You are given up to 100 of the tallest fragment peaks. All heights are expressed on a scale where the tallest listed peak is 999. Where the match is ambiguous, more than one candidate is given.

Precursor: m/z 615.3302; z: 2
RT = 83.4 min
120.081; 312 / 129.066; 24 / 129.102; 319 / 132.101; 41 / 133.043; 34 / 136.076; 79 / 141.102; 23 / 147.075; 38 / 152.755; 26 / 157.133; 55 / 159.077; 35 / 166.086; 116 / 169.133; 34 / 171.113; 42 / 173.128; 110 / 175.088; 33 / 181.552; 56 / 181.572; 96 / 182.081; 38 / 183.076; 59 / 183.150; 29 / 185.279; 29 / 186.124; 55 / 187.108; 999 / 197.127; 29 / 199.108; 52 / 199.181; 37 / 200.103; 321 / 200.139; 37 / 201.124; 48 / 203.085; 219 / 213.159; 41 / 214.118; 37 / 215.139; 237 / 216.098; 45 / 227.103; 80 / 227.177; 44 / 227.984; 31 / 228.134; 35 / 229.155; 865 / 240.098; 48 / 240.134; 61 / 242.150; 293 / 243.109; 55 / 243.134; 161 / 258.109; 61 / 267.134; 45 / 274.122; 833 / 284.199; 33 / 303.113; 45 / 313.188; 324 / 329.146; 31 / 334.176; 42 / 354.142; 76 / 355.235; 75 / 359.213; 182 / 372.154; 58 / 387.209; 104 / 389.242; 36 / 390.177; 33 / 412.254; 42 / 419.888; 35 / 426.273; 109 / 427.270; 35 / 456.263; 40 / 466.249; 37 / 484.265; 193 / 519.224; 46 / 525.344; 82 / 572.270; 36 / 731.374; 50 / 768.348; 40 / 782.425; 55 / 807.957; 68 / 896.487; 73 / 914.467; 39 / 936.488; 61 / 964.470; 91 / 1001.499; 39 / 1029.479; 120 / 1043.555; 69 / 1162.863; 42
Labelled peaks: [(187.11, "y_2 +PA"), (334.18, "y_3 +F"), (200.10, "b_2 +AQ"), (313.19, "b_3 +L"), (426.27, "b_4 +L"), (525.34, "b_5 +V"), (896.49, "b_8 +EQN"), (1043.56, "b_9 +F"), (183.08, "b_2-NH3"), (354.14, "int. EQN-H2O"), (355.24, "int. QLL"), (372.15, "int. EQN"), (390.18, "int. QNF"), (519.22, "int. EQNF"), (120.08, "immonium F")]
First choice: AQLLVEQNFPA
Probability correct: 99%
Formula: C56H88N14O17; Theoretical neutral mass: 1228.6452 Da; Error: +0.5 ppm; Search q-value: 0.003; Order not fixed by the main ion series: A1-Q2, E6-N8, P10-A11

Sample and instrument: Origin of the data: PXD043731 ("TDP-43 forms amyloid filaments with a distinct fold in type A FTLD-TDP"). The sample was prepared from Homo sapiens. The digesting enzyme was chymotrypsin. The instrument was Orbitrap Eclipse, and the fragmentation method was HCD.